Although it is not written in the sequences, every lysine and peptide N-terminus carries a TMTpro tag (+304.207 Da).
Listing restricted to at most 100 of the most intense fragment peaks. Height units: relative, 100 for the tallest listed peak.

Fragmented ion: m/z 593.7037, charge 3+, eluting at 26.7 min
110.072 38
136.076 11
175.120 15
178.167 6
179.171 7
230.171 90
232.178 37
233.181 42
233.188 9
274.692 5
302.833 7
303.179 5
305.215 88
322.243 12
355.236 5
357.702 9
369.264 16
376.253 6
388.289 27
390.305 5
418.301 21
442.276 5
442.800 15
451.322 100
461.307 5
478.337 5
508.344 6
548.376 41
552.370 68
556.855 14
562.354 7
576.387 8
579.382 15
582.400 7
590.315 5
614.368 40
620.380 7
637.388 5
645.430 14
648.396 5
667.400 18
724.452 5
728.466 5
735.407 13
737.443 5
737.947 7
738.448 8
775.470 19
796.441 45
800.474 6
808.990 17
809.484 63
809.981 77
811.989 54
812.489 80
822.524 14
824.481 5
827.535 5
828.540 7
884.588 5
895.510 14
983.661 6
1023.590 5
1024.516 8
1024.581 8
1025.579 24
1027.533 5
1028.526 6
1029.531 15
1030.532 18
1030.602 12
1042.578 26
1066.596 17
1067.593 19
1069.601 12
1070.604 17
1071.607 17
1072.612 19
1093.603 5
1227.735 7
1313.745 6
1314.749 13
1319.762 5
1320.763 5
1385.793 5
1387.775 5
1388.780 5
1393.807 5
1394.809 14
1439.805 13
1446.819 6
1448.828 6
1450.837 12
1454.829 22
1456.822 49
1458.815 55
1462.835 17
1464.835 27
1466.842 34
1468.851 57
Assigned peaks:
  451.32 y1
  552.37 y2
  667.40 y3
  796.44 y4
  895.51 y5
  1042.58 y6
  369.26 b1++
  884.59 b2
  442.80 b2++
  983.66 b3
  556.86 b4++
  1227.74 b5
  614.37 b5++
  305.22 tag ion
Top hit: KFVEDTK, 99%
Mods: only the fixed ones | Formula: C63[13C]21H138N12[15N]6O22 | Explained intensity: 24% | Bonds covered: 6 of 6 | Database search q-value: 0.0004 | Neutral mass: 1778.089 Da | Stretches of unproven order: none

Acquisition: This sample is of Mus musculus origin. Sample conditions: run type: fraction series; material: white adipose tissue; fraction: basic pH reverse phase fraction 34. enzyme=trypsin. Instrument = Q Exactive HF; fragmentation = HCD.